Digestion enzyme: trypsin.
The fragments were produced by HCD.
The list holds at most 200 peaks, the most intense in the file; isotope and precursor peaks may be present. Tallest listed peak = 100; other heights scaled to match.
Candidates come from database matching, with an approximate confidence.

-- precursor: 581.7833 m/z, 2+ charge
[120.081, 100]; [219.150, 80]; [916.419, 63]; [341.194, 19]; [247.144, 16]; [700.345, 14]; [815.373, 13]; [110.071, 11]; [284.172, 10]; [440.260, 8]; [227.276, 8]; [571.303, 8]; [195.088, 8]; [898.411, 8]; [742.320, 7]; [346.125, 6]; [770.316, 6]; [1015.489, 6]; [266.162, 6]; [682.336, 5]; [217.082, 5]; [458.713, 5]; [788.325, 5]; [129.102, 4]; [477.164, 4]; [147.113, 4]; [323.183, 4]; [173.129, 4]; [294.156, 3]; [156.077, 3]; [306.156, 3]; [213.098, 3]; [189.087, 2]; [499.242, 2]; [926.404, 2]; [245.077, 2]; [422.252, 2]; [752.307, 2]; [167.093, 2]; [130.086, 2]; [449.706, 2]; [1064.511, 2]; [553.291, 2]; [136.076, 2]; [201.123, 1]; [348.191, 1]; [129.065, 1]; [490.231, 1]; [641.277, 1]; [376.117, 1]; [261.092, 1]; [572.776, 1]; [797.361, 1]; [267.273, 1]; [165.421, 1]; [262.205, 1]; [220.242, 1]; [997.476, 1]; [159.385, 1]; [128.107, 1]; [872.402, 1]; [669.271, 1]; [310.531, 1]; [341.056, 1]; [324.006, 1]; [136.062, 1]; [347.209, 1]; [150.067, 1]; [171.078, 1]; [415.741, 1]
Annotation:
* 147.11 = y1
* 284.17 = y2
* 341.19 = y3
* 440.26 = y4
* 571.30 = y5
* 700.35 = y6
* 815.37 = y7
* 916.42 = y8
* 458.71 = y8++
* 1015.49 = y9
* 247.14 = b2
* 348.19 = b3
* 129.10 = y1-H2O
* 130.09 = y1-NH3
* 266.16 = y2-H2O
* 323.18 = y3-H2O
* 422.25 = y4-H2O
* 682.34 = y6-H2O
* 797.36 = y7-H2O
* 898.41 = y8-H2O
* 449.71 = y8-H2O++
* 997.48 = y9-H2O
* 499.24 = y9-H2O++
* 219.15 = a2
* 572.78 = precursor-H2O++
* 167.09 = internal-GH-CO
* 173.13 = internal-VT-CO
* 189.09 = internal-TD-CO
* 195.09 = internal-GH
* 201.12 = internal-VT
* 217.08 = internal-TD
* 245.08 = internal-DE
* 261.09 = internal-EM
* 294.16 = internal-VGH
* 346.13 = internal-TDE
* 376.12 = internal-DEM
* 477.16 = internal-TDEM
* 110.07 = imm. H
* 120.08 = imm. F
Sequence: FVTDEMVGHK [confident, 99%]
Elemental formula: C51H79N13O16S
Calculated mass: 1161.5488 Da
Intensity explained: 87%
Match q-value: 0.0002
Stretches of unproven order: none